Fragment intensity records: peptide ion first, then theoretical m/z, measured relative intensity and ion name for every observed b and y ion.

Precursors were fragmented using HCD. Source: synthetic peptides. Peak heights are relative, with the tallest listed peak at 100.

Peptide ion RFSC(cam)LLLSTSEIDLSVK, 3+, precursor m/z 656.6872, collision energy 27
147.113 7 y1
246.181 4 y2
332.665 13 b5^2
333.213 10 y3
389.207 19 b6^2
445.749 21 b7^2
446.297 8 y4
489.266 8 b8^2
496.269 5 y9^2
551.240 20 b4
561.324 15 y5
664.324 71 b5
674.408 27 y6
777.408 100 b6
803.451 23 y7
890.483 85 y8
911.474 3 b16^2
977.524 11 b8
991.531 27 y9
1078.571 56 b9
1191.647 18 y11
1294.646 4 b11

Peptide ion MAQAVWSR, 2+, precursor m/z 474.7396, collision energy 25
175.119 5 y1
203.085 33 b2
262.151 17 y2
274.153 4 y4^2
331.143 31 b3
373.701 23 y6^2
402.181 18 b4
409.219 8 y7^2
448.230 55 y3
501.249 6 b5
547.299 48 y4
618.336 100 y5
746.394 78 y6
817.432 46 y7

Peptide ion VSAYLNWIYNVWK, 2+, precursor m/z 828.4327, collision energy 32
147.113 37 y1
187.108 30 b2
258.145 53 b3
333.192 100 y2
421.208 19 b4
432.261 38 y3
534.292 9 b5
546.303 42 y4
648.335 10 b6
709.367 99 y5
822.451 70 y6
1008.530 62 y7
1122.573 91 y8
1235.657 52 y9
1398.720 19 y10

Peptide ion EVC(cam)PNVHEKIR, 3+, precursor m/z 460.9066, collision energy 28
175.119 5 y1
229.118 2 b2
273.174 3 y4^2
341.703 3 y5^2
391.238 3 y6^2
416.298 2 y3
418.690 2 b7^2
448.259 7 y7^2
496.785 100 y8^2
545.341 5 y4
576.801 40 y9^2
682.399 9 y5
781.468 3 y6
895.511 2 y7

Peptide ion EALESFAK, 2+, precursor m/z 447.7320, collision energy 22
147.113 20 y1
201.087 15 b2
218.150 14 y2
347.692 50 y6^2
365.218 13 y3
383.211 3 y7^2
452.250 100 y4
581.293 75 y5
694.377 32 y6
765.414 4 y7

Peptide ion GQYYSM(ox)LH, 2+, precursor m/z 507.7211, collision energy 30
156.077 34 y1
186.087 100 b2
269.161 17 y2
333.649 4 y5^2
349.151 13 b3
415.181 4 y6^2
416.196 9 y3
503.228 60 y4
666.292 57 y5
829.355 65 y6

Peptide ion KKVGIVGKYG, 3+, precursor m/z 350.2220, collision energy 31
129.102 100 b2^2
239.103 28 y2
257.197 6 b2
262.147 11 y5^2
356.266 2 b3
367.198 13 y3
413.287 7 b4
424.219 74 y4
460.782 2 y9^2
523.287 25 y5
526.371 12 b5
682.461 2 b7
693.393 1 y7

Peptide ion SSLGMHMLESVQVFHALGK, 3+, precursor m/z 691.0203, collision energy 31
147.113 17 y1
159.113 11 y3^2
175.071 25 b2
204.134 46 y2
263.161 7 y5^2
288.155 4 b3
317.218 24 y3
336.695 13 y6^2
345.177 13 b4
386.229 14 y7^2
388.255 40 y4
450.259 11 y8^2
476.217 3 b5
493.725 7 b9^2
499.793 11 y9^2
525.314 52 y5
537.241 15 b10^2
543.309 7 y10^2
586.776 4 b11^2
613.276 17 b6
650.805 8 b12^2
664.372 6 y12^2
672.383 100 y6
729.892 11 y13^2
744.317 26 b7
771.451 90 y7
798.422 27 y14^2
842.403 13 b15^2
857.401 31 b8
863.942 8 y15^2
877.921 14 b16^2
892.453 33 y16^2
899.510 70 y8
934.463 7 b17^2
948.995 16 y17^2
986.443 41 b9
992.511 6 y18^2
998.578 8 y9
1073.475 61 b10
1085.610 17 y10
1172.544 20 b11
1214.653 12 y11
1300.602 16 b12
1327.737 11 y12
1399.671 6 b13
1458.777 5 y13
1546.739 5 b14

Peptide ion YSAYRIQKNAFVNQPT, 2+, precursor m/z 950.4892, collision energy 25
217.118 46 y2
778.404 15 b13^2
842.434 100 b14^2
882.447 23 b7
890.960 8 b15^2
1010.542 8 b8
1342.690 8 b11
1441.759 15 b12
1555.802 8 b13
1683.860 8 b14

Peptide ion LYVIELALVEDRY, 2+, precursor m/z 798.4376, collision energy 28
182.081 51 y1
277.155 100 b2
338.182 12 y2
376.223 66 b3
453.209 17 y3
489.307 15 b4
582.252 41 y4
618.350 24 b5
681.320 56 y5
707.901 5 b12^2
731.434 12 b6
794.404 54 y6
802.471 20 b7
865.441 63 y7
915.555 7 b8
978.525 37 y8
1014.623 2 b9
1107.568 54 y9
1220.652 41 y10
1319.721 20 y11

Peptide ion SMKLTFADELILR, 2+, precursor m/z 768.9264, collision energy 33
175.119 12 y1
219.080 5 b2
288.203 4 y2
347.175 9 b3
401.287 3 y3
460.259 39 b4
514.371 7 y4
561.307 9 b5
643.414 25 y5
659.890 24 y11^2
708.375 3 b6
725.410 2 y12^2
758.441 14 y6
779.412 1 b7
829.478 33 y7
976.546 48 y8
1077.594 100 y9
1190.678 58 y10
1318.773 8 y11